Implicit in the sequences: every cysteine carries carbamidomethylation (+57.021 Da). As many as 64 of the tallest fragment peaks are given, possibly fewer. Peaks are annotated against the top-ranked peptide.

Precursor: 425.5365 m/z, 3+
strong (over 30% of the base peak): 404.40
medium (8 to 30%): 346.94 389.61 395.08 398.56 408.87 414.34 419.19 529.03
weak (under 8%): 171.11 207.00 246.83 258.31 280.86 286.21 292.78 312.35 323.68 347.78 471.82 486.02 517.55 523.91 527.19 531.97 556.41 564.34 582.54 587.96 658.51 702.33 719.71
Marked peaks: y9(2+) at 529.03 | y10(2+) +A at 564.34 | b4 at 419.19
Putative peptide: M[+15.9949]ASLHYNHSAK
Reliability: 90%
Could also be: none in contention
Molecular formula: C54H83N17O17S; Calculated monoisotopic mass: 1273.5874 Da; Precursor error: +0.2 ppm; Intensity explained: 9%; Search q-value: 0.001; Species: Homo sapiens; Measured neutral mass: 1273.588 Da

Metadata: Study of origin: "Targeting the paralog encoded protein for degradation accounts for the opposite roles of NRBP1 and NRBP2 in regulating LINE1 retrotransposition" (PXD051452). The sample was prepared from Homo sapiens. Experimental condition: strain: MCF-7; material: cells; extract: immunoprecipitate, in-gel trypsin digest. The digesting enzyme was trypsin. Fragment m/z values are accurate only to about 0.5.